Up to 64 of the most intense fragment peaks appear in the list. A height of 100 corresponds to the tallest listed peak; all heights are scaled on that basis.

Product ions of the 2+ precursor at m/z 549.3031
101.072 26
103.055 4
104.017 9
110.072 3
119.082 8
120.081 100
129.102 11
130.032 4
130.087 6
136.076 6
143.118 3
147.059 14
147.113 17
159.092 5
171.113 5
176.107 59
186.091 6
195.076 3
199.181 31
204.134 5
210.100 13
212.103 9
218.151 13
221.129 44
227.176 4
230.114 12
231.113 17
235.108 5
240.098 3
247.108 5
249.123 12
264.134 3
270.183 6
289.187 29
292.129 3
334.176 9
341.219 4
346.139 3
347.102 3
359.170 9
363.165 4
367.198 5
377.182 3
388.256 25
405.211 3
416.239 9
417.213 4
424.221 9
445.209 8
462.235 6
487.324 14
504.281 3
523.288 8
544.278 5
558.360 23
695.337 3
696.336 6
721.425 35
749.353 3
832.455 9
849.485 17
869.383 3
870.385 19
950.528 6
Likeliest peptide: FTQYAVVAAK
Match probability: 0.99
Mods: none; Intensity explained: 65%; Cleavages seen: 9 of 9; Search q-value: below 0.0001; Protein: 3-oxoacyl-[acyl-carrier-protein] synthase 2 (fabF, O34340); Location: 74-83; Neutral mass: 1096.592 Da
Peak identities:
147.113 y1
218.151 y2
289.187 y3
388.256 y4
487.324 y5
558.360 y6
721.425 y7
849.485 y8
950.528 y9
249.123 b2
377.182 b3
129.102 y1-18
130.087 y1-17
832.455 y8-17
231.113 b2-18
359.170 b3-18
221.129 a2
143.118 internal-AV-28
171.113 internal-AV
212.103 internal-TQ-18
230.114 internal-TQ
235.108 internal-YA
264.134 internal-QY-28
270.183 internal-AVV
292.129 internal-QY
334.176 internal-YAV
341.219 internal-AVVA
363.165 internal-QYA
462.235 internal-QYAV
101.072 imm(Q)
120.081 imm(F)
136.076 imm(Y)

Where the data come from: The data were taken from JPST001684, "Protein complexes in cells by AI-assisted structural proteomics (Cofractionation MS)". organism=Bacillus subtilis subsp. subtilis str. 168. Sample details: strain: 168. The protease here was trypsin. Source instrument: Q Exactive.